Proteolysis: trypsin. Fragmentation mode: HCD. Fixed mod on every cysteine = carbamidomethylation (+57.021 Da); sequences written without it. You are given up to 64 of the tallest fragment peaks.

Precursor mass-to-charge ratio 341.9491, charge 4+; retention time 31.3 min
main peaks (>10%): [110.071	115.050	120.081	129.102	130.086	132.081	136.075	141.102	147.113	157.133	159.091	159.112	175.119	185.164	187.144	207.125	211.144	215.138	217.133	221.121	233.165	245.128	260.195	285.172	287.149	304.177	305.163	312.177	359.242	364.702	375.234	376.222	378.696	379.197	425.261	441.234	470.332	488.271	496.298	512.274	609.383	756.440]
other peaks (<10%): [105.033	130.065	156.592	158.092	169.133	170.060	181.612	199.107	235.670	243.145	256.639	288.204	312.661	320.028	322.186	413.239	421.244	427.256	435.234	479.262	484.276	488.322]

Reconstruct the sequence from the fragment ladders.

The precursor, m/z 341.9491 with charge state 4+, has neutral mass 1363.767 Da.

Reading from the C-terminal end, the y series starts at water plus a proton (19.018):
y1 175.119: +156.101 = R
y2 312.177: +137.058 = H
y3 425.261: +113.084 = L/I
y4 496.298: +71.037 = A
y5 609.383: +113.085 = L/I
Interval from the last y ion to the full peptide (MH+): 755.39 = a gap, left open

b series read N-terminus first; origin at a proton (1.007):
b2 304.177: +303.170 = a gap that may be F + R (this step gives no order)
b3 441.234: +137.057 = H
b4 512.274: +71.040 = A

Across the two ladders, b 512.274 to the complement of y 609.383: 244.12 = a gap that may be F + P, or L/I + M (this step gives no order)

Sequence with mass gaps: <gap 303.170>HA<gap 244.12>LALHR. Mass does not tell L from I, so L stands for either.

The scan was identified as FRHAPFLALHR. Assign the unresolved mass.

FR weighs 303.170, for the gap of 303.170.
PF weighs 244.121, for the gap of 244.12.
Calculated mass 1363.763 Da; observed 1363.767 Da.

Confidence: almost certain
Marked peaks: 110.071 imm H, 120.081 imm F, 156.592 y2(2+), 158.092 y1-NH3, 175.119 y1, 217.133 int PF-CO, 221.121 b3(2+), 245.128 int PF, 256.639 b4(2+), 285.172 y7(3+), 287.149 b2-NH3, 304.177 b2, 305.163 b5(2+), 312.177 y2, 322.186 int ALH, 378.696 b6(2+), 413.239 a3, 425.261 y3, 427.256 y7(2+), 441.234 b3, 484.276 a4, 496.298 y4, 512.274 b4, 609.383 y5